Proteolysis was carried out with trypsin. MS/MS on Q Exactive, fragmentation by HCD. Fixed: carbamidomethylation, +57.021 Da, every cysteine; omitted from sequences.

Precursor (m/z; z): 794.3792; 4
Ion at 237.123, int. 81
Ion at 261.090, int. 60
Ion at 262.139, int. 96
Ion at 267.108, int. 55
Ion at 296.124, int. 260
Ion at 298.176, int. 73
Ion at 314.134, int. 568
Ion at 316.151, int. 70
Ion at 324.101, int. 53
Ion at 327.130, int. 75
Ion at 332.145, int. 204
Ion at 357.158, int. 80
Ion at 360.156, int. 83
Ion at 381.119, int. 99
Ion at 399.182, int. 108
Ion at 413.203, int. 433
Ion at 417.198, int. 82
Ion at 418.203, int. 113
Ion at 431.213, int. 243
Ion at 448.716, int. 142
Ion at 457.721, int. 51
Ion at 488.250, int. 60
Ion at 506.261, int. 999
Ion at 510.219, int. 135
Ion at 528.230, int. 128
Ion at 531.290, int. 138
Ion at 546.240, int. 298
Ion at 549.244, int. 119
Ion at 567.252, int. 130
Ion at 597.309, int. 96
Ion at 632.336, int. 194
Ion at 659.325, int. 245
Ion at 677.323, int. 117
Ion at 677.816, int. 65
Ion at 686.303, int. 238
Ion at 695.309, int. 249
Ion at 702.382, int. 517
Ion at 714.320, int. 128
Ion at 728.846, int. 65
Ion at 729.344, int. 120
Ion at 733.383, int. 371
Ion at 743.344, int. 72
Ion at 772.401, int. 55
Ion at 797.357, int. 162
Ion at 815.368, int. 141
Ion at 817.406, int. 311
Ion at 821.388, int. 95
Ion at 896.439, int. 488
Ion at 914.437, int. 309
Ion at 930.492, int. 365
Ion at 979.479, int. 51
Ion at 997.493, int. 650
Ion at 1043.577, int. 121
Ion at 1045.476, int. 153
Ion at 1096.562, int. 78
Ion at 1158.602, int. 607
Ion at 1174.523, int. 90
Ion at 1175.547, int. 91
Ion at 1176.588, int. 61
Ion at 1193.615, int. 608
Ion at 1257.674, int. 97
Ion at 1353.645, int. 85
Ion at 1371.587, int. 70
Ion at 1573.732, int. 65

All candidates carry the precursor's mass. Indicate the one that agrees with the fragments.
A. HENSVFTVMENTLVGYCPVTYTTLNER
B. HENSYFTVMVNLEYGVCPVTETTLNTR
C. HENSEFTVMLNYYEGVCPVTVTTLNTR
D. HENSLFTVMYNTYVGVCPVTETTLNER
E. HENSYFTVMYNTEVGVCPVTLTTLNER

A. The counts of b and y ions that match are 21 for A, 1 for B, 1 for C, 5 for D and 5 for E.

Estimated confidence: 99%
Marked peaks:
261.090	int. ME
267.108	b(2)
298.176	int. PVT
324.101	int. YC
357.158	int. CPV
360.156	int. VME
381.119	int. GYC
399.182	b(7)-H2O^2
418.203	y(3)
448.716	b(8)-H2O^2
457.721	b(8)^2
531.290	y(4)
549.244	b(5)-H2O
567.252	b(5)
597.309	y(10)^2
632.336	y(5)
677.323	y(11)^2
686.303	b(12)-H2O^2
695.309	b(12)^2
714.320	b(6)
733.383	y(6)
743.344	b(13)-NH3^2
797.357	b(7)-H2O
815.368	b(7)
821.388	b(15)-NH3^2
896.439	y(7)
914.437	b(8)
979.479	y(8)-H2O
997.493	y(8)
1045.476	b(9)
1096.562	y(9)
1174.523	b(10)
1176.588	y(10)-NH3
1193.615	y(10)
1353.645	y(11)
1371.587	b(12)-H2O
1573.732	y(13)